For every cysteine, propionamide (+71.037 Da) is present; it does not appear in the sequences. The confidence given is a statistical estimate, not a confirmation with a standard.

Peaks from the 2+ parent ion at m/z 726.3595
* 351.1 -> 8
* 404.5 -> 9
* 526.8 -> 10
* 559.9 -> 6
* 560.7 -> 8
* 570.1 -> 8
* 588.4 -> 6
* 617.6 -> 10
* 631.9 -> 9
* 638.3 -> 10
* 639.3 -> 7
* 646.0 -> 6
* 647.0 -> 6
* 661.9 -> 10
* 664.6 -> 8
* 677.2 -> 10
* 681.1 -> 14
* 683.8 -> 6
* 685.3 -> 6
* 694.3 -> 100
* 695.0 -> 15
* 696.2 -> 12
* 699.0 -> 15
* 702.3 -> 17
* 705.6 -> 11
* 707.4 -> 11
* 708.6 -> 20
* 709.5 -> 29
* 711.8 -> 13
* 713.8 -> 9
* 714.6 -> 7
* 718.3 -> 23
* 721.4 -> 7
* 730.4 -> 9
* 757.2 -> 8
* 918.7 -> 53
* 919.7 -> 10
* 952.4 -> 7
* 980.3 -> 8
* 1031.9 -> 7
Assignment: M[+15.9949]ADSIAESTGAVKR
Conf.: almost certain
PTMs: oxidation on M1; Elemental formula: C58H102N18O23S; Explained intensity: 17%; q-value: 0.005; Taxon: Eubacterium maltosivorans; Residues whose order the peaks leave open: M1-A2, A6-R14
Annotation: 559.9 is y11++; 588.4 is b6-NH3+; 617.6 is y12++; 918.7 is y9+; 919.7 is y9+ M+1; 1031.9 is y10+

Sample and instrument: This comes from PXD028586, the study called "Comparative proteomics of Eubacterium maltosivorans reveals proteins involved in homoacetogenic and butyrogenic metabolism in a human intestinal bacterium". The analysed material came from Eubacterium maltosivorans. Eubacterium maltosivorans, a human intestinal acetogen, was grown on lactate plus acetate, on H2/CO2, or on glucose to find proteins involved in lactate use and in the Wood-Ljungdahl pathway. Cell proteomes from each growth condition (three biological replicates each) were compared. Sample details: material: cells; time: late exponential phase. Protease for the digest: trypsin. Spectra were recorded on LTQ Orbitrap using CID fragmentation. MS2 resolution: low (0.5 m/z tolerance).